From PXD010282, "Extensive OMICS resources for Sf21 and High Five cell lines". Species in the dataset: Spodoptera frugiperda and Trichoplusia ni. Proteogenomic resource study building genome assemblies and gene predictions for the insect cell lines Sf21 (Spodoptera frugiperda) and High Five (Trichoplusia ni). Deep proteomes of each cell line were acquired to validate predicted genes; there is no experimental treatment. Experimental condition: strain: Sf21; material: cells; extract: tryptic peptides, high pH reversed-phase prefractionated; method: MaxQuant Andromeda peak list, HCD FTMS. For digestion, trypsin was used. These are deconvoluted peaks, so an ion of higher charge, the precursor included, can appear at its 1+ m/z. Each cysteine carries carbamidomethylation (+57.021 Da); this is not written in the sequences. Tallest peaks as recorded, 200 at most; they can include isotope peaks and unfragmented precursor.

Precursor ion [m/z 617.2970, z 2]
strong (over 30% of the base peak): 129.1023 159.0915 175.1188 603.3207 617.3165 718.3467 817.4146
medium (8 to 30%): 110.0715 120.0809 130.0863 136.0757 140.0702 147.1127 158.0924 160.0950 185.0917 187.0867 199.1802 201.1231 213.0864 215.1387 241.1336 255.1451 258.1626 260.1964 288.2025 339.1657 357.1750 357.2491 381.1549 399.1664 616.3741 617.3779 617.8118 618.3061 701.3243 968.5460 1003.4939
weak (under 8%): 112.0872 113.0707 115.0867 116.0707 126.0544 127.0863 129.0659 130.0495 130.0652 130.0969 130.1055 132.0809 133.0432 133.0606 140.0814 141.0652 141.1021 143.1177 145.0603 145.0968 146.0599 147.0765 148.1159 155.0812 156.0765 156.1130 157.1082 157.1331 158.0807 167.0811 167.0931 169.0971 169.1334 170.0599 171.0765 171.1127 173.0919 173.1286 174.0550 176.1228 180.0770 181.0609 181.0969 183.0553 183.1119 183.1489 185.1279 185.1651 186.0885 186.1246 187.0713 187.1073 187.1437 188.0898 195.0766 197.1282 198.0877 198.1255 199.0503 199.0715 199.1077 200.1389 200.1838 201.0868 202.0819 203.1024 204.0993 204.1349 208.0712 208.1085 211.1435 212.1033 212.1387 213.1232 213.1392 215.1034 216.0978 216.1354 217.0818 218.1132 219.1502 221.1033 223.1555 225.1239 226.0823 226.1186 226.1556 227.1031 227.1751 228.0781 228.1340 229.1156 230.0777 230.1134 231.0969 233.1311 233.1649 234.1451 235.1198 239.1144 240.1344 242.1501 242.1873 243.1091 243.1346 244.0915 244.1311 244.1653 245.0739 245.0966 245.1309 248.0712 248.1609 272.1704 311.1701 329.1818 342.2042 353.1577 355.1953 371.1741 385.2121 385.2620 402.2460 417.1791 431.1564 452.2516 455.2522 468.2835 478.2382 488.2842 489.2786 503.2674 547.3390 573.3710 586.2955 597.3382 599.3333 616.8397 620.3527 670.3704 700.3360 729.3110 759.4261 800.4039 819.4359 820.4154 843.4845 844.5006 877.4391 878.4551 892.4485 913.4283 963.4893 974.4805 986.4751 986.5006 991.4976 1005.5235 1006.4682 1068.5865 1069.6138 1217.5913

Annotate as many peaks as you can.
ion	m/z
y1+	175.1188
y2+	288.2025
y3+	402.2460
y4+	489.2786
y5+	603.3207
y6+	718.3467
y7+	817.4146
y8+	1003.4939
b2+	231.0969
b3+	417.1791
y1-H2O+	157.1082
y1-NH3+	158.0924
y5-NH3+	586.2955
y6-H2O+	700.3360
y6-NH3+	701.3243
y8-NH3+	986.4751
b2-H2O+	213.0864
b3-H2O+	399.1664
a2+	203.1024
int. VD-CO	187.1073
int. NI-CO	200.1389
int. NS	202.0819
int. VD	215.1034
int. NI	228.1340
int. DN	230.0777
imm. R-NH3	112.0872
imm. W	159.0915
imm. W iso1	160.0950
y1+ iso1	176.1228

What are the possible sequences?
ETWVDNSNIR
ID confidence: confident

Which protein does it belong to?
Membrane-associated guanylate kinase, WW and PDZ domain-containing protein 1 isoform X1 (LOC118280745, A0A9R0DXE9, Spodoptera frugiperda), residues 569 to 578; number of other genes with the same peptide: 1.

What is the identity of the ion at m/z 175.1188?
m/z 175.1188 represents y1+, namely the last residue (R), charge 1+.

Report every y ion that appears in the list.
y1, y2, y3, y4, y5, y6, y7 and y8.